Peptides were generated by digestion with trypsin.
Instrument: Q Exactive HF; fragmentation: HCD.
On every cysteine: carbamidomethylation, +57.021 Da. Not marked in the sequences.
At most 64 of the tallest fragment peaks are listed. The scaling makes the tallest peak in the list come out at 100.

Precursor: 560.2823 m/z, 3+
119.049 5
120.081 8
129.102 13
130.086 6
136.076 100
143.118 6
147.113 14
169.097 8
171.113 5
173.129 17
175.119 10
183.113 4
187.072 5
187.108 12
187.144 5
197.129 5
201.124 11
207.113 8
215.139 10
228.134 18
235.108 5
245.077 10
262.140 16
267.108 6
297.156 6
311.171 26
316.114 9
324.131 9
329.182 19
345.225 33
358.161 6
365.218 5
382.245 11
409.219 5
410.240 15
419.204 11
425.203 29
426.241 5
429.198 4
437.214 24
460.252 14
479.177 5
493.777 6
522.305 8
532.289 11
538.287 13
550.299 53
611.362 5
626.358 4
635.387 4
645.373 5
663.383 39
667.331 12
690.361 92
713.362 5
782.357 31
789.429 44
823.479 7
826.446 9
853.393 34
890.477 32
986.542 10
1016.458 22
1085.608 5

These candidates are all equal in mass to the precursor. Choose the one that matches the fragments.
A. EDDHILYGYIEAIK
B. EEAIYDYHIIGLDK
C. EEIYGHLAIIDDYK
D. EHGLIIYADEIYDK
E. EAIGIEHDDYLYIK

Answer D: EHGLIIYADEIYDK. Matched b and y ion counts: 2 for A, 2 for B, 2 for C, 14 for D and 1 for E.

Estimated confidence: secure
Peak identities: 129.102 is y1-H2O, 130.086 is y1-NH3, 136.076 is imm. Y, 143.118 is GL-CO internal, 147.113 is y1, 171.113 is GL internal, 187.072 is AD internal, 207.113 is YA-CO internal, 235.108 is YA internal, 245.077 is DE internal, 262.140 is y2, 267.108 is b2, 316.114 is ADE internal, 324.131 is b3, 358.161 is DEI internal, 409.219 is a4, 419.204 is b4-H2O, 425.203 is y3, 429.198 is ADEI internal, 437.214 is b4, 479.177 is YADE internal, 522.305 is a5, 532.289 is b5-H2O, 538.287 is y4, 550.299 is b5, 635.387 is a6, 645.373 is b6-H2O, 663.383 is b6, 667.331 is y5, 782.357 is y6, 826.446 is b7, 853.393 is y7, 1016.458 is y8